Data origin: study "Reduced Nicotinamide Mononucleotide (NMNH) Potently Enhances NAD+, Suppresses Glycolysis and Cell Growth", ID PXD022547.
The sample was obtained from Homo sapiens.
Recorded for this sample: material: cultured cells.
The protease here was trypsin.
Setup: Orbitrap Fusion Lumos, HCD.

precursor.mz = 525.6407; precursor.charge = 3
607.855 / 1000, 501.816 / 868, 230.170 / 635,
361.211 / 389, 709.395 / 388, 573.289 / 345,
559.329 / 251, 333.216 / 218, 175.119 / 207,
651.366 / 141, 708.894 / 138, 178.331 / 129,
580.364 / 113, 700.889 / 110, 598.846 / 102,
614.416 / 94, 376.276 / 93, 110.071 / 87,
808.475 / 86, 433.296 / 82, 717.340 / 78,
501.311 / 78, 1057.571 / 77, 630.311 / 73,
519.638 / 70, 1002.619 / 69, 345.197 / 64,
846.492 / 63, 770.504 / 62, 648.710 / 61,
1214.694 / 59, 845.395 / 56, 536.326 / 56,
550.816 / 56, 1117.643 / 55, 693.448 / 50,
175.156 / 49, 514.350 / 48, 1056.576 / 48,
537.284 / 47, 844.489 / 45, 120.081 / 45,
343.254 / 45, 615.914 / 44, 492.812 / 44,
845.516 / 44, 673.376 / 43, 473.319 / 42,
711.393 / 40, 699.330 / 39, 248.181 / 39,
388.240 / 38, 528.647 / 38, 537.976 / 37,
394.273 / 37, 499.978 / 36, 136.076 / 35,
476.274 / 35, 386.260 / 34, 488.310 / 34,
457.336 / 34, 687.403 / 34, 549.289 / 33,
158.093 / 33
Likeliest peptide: [TMT6plex]-MPN[Deamidated]GSAGVK[TMT6plex]VR (confidence 0.99)
Modified residues: a TMT 6/10/11-plex tag on the N-terminus, deamidation on N3 and a TMT 6/10/11-plex tag on K9
Calculated monoisotopic mass: 1573.9016 Da
Error: -0.8 ppm
Cleavages seen: 9 of 10
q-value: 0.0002
From protein: Heat shock 70 kDa protein 4L (HSPA4L, O95757)
Species: Homo sapiens
Measured neutral mass: 1573.900 Da
Ions assigned:
y1	175.119
y5 2+	394.273
y8	1002.619
y8 2+	501.816
y9	1117.643
y9 2+	559.329
y10	1214.694
y10 2+	607.855
b1	361.211
b3	573.289
b4	630.311
b5	717.340
b7	845.395
b9 2+	651.366
b10 2+	700.889
y1-NH3	158.093
y3-NH3	614.416
y5-NH3	770.504
y8-H2O 2+	492.812
y9-NH3 2+	550.816
y10-H2O 2+	598.846
b5-H2O	699.330
a1	333.216
precursor-H2O 3+	519.638
int(VK[TMT6plex])	457.336
int(GVK[TMT6plex])	514.350
whole tag	230.170